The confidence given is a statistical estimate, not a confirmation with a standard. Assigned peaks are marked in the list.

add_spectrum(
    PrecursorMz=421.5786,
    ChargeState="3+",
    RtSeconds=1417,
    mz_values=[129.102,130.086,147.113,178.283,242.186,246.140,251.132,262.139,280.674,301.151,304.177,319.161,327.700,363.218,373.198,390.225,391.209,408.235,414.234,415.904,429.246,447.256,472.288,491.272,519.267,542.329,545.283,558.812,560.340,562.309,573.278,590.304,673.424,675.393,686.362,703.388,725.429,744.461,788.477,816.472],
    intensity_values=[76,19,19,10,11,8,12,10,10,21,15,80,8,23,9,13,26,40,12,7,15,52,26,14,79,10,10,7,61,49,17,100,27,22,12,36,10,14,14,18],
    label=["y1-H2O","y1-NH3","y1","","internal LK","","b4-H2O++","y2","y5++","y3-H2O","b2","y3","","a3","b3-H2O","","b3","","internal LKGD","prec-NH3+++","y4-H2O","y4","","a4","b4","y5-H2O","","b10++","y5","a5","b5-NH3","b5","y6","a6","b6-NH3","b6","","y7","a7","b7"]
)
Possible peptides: {"RFSQALLKGDK": "very strong, 99%"}
Molecular formula: C56H95N17O16; Theoretical neutral mass: 1261.7143 Da; Mass error: -0.2 ppm; Explained intensity: 88%; Bonds covered: 9 of 10; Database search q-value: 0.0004; Source protein: Phosphatidylinositol 3-kinase catalytic subunit type 3 (PIK3C3, Q8NEB9); Taxon: Homo sapiens; Precursor neutral mass: 1261.714 Da; Order taken from the database: R1-F2

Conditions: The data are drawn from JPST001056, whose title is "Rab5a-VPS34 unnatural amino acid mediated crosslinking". Sample: Homo sapiens. The study maps where GTP-bound Rab5a binds the human VPS34 lipid kinase complex II, using a Rab5a mutant carrying the crosslinking unnatural amino acid BrCO6K at position 84. Purified VPS34 alone or complex II was incubated with Rab5a-GTP-BrCO6K. The crosslinked gel band near 126 kDa from each reaction was analysed by LC-MS/MS to identify crosslinked residues. Conditions of this sample: material: SDS-PAGE gel band of crosslinked product (~126 kDa); treatment: crosslinking with Rab5a(Q79L)-GTP carrying BrCO6K at position 84; crosslinking partner: VPS34 complex II. Proteolytic enzyme: trypsin. Analysis was carried out on Orbitrap Fusion Lumos.